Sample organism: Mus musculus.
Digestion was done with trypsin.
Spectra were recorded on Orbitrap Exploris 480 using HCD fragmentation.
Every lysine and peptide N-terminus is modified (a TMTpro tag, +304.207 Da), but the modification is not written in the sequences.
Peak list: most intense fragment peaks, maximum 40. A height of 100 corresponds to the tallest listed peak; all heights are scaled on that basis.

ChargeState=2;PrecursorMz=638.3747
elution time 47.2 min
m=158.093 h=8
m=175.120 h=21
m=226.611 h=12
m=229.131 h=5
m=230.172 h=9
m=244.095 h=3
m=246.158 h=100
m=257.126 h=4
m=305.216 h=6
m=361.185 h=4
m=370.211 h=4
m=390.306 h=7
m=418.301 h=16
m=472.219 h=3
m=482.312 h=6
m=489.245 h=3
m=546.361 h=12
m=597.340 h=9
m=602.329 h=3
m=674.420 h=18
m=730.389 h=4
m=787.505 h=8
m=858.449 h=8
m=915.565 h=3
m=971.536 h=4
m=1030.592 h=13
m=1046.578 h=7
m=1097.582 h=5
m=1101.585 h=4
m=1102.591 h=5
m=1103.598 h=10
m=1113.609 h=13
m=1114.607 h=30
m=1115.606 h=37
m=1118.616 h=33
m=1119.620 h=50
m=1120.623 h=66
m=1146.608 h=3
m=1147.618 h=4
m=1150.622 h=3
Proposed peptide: LQQIQDAR
Probability: 99%
Mods: only the fixed ones
Calculated monoisotopic mass: 1274.7267 Da
Mass error: +6.4 ppm
Explained intensity: 45%
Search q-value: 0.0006
Stretches of unproven order: none
Fragment ions: [(246.158, "y_2"), (175.120, "y_1"), (674.420, "b_3"), (418.301, "b_1"), (1030.592, "b_6"), (546.361, "b_2"), (158.093, "y_1-NH3"), (858.449, "y_7"), (787.505, "b_4"), (390.306, "a_1"), (305.216, "intact tag"), (229.131, "y_2-NH3"), (257.126, "internal QQ"), (361.185, "y_3"), (730.389, "y_6"), (370.211, "internal QQI"), (602.329, "y_5"), (489.245, "y_4"), (915.565, "b_5"), (244.095, "internal QD"), (472.219, "y_4-NH3")]